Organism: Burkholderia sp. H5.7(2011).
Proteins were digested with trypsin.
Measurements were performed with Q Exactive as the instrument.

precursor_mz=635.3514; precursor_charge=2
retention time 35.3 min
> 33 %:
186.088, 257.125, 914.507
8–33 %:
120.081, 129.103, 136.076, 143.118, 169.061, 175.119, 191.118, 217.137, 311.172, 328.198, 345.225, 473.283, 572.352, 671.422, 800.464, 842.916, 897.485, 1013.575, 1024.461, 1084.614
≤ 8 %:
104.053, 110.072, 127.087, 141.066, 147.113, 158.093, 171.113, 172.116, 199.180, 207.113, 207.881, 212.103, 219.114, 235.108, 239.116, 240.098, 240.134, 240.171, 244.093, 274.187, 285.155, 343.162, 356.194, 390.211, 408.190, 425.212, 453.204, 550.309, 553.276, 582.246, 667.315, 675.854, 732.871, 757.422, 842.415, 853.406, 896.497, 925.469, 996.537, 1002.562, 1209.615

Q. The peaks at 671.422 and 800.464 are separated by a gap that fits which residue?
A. Taking the difference yields 129.042, in agreement with glutamate (E), residue mass 129.043.

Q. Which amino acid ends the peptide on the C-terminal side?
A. That is arginine (R).

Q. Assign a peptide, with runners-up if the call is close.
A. ANAVNEVVQAVR
P(correct): 99%

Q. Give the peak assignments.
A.
914.507: y8+
257.125: b3+
186.088: b2+
572.352: y5+
671.422: y6+
1013.575: y9+
800.464: y7+
175.119: y1+
473.283: y4+
1084.614: y10+
345.225: y3+
143.118: internal AV-CO
169.061: b2-NH3+
328.198: y3-NH3+
897.485: y8-NH3+
343.162: internal VNE
158.093: a2+
285.155: internal NAV
356.194: b4+
244.093: internal NE
171.113: internal AV
274.187: y2+
239.116: b3-H2O+
240.098: b3-NH3+
925.469: b9+
896.497: y8-H2O+
Likely also present: MIGNWNYGTGR, charge 2, m/z 634.79; its peaks: y4+ 390.211, y5+ 553.276, y6+ 667.315, y9+ 1024.461